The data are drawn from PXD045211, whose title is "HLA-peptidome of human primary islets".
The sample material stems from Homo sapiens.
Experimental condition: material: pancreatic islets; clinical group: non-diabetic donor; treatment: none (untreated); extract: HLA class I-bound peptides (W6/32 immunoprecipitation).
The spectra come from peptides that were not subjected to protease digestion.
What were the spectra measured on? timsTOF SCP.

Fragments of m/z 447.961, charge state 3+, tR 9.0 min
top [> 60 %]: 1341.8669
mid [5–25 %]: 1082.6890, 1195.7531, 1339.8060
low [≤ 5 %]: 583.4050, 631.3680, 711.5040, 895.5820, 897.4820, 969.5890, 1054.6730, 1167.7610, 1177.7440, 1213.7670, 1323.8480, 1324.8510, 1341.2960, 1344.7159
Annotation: 583.41 b5, 631.37 y5, 711.50 b6, 969.59 b8, 1054.67 y9-H2O, 1082.69 b9, 1167.76 a10, 1177.74 b10-H2O, 1195.75 b10, 1341.87 precursor
Proposed peptide: LRGKKKEELLK (0.99)
Modifications: none; Chemical formula: C60H112N18O16; Theoretical neutral mass: 1340.8504 Da; Cleavages seen: 5 of 10; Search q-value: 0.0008; Protein: Large ribosomal subunit protein uL29 (RPL35, P42766); Residues: 9-19; Taxon: Homo sapiens; Measured neutral mass: 1340.861 Da; Order not fixed by the main ion series: L1-K5